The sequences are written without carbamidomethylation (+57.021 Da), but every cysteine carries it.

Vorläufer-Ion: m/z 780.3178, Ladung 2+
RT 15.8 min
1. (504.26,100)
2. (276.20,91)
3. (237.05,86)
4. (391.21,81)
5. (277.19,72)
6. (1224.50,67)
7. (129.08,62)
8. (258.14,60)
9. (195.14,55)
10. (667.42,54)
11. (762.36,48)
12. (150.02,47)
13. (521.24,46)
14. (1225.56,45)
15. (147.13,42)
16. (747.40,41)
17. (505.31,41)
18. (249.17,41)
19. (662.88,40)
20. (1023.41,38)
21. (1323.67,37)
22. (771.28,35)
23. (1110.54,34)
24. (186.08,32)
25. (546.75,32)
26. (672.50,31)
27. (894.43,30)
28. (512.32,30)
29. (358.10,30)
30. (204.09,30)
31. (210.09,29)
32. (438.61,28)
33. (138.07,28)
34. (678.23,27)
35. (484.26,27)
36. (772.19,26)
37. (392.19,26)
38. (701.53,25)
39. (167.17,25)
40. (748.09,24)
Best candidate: GHPQEESEESNVSM [99%]
Chemical formula: C61H94N18O28S; Theoretical neutral mass: 1558.6206 Da; Explained intensity: 34%; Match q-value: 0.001; Taxon: Homo sapiens; Cleavage: one end was not made by the enzyme; Order not shown by the fragments: G1-H2, P3-E6, S7-E8
Peak identities:
1. (504.26,100) <unassigned>
2. (276.20,91) <unassigned>
3. (237.05,86) <y2>
4. (391.21,81) <unassigned>
5. (277.19,72) <unassigned>
6. (1224.50,67) <b11>
7. (129.08,62) <unassigned>
8. (258.14,60) <unassigned>
9. (195.14,55) <b2>
10. (667.42,54) <unassigned>
11. (762.36,48) <unassigned>
12. (150.02,47) <y1>
13. (521.24,46) <unassigned>
14. (1225.56,45) <b11 M+1>
15. (147.13,42) <unassigned>
16. (747.40,41) <b7-18>
17. (505.31,41) <unassigned>
18. (249.17,41) <unassigned>
19. (662.88,40) <unassigned>
20. (1023.41,38) <b9>
21. (1323.67,37) <b12>
22. (771.28,35) <precursor-18(2+)>
23. (1110.54,34) <b10>
24. (186.08,32) <unassigned>
25. (546.75,32) <unassigned>
26. (672.50,31) <unassigned>
27. (894.43,30) <b8>
28. (512.32,30) <b9(2+)>
29. (358.10,30) <unassigned>
30. (204.09,30) <unassigned>
31. (210.09,29) <unassigned>
32. (438.61,28) <unassigned>
33. (138.07,28) <unassigned>
34. (678.23,27) <b6>
35. (484.26,27) <unassigned>
36. (772.19,26) <unassigned>
37. (392.19,26) <unassigned>
38. (701.53,25) <unassigned>
39. (167.17,25) <a2>
40. (748.09,24) <unassigned>

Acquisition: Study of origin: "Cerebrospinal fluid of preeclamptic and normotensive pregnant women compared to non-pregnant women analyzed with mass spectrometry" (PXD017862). Taxon: Homo sapiens. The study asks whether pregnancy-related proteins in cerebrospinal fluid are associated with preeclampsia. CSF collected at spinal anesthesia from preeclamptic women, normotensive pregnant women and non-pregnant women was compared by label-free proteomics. Sample details: material: cerebrospinal fluid. Digestion: trypsin. Measured on Orbitrap Fusion Lumos (HCD). The fragment scans are low resolution (about ±0.5 m/z).